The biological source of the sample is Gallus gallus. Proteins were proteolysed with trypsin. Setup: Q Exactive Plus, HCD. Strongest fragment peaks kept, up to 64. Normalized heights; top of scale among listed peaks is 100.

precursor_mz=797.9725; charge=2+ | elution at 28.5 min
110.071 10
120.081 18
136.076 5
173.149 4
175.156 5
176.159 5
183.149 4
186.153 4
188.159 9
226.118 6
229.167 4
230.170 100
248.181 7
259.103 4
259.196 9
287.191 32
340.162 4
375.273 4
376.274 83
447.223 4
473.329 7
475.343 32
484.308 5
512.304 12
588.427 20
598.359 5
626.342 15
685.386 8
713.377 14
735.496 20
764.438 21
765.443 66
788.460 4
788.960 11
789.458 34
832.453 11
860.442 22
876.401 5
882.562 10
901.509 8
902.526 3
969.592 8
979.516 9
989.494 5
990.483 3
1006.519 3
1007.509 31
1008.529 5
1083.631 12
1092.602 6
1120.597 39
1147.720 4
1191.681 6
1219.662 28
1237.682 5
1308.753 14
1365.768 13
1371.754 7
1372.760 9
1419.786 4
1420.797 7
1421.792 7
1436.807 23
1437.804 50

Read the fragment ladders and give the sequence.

The precursor has m/z 797.9725 and charge 2+, which gives a neutral mass of 1593.930 Da.

y series, read from the C-terminus, beginning at water plus a proton (19.018):
y1 376.274: +357.256 = K(+229.16)
y2 475.343: +99.069 = V
y3 588.427: +113.084 = L/I
y4 735.496: +147.069 = F
y5 882.562: +147.066 = F
y6 969.592: +87.030 = S
y7 1083.631: +114.039 = N
y9 1308.753: +225.122 = possibly P + Q
Mass difference, last y ion to MH+: 286.18 = G with the terminal +229.16

Reading from the N-terminal end, the b series starts at a proton (1.007):
b1 287.191: +286.184 = G with the terminal +229.16
b3 512.304: +225.113 = possibly P + Q
b4 626.342: +114.038 = N
b5 713.377: +87.035 = S
b6 860.442: +147.065 = F
b7 1007.509: +147.067 = F
b8 1120.597: +113.088 = L/I
b9 1219.662: +99.065 = V
From the last b ion to the whole peptide (MH+, less water): 357.27 = K(+229.16)

The steps fix [TMT6plex]-G[gap 225.113]NSFFLVK[TMT6plex], where a mass stands for residues that they leave open. I and L are not distinguished.

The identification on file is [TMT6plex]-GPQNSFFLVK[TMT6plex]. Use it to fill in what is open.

The gap of 225.113 is PQ, calculated 225.111.
Peptide mass: 1593.928 Da (calculated).

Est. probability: 0.99
Annotated peaks:
- 120.081: immonium F
- 226.118: int. PQ
- 230.170: tag ion
- 259.196: a1
- 287.191: b1
- 340.162: int. PQN
- 376.274: y1
- 475.343: y2
- 484.308: a3
- 512.304: b3
- 588.427: y3
- 626.342: b4
- 685.386: a5
- 713.377: b5
- 735.496: y4
- 788.960: precursor-H2O 2+
- 789.458: precursor-NH3 2+
- 832.453: a6
- 860.442: b6
- 882.562: y5
- 969.592: y6
- 979.516: a7
- 989.494: b7-H2O
- 990.483: b7-NH3
- 1007.509: b7
- 1083.631: y7
- 1092.602: a8
- 1120.597: b8
- 1219.662: b9
- 1308.753: y9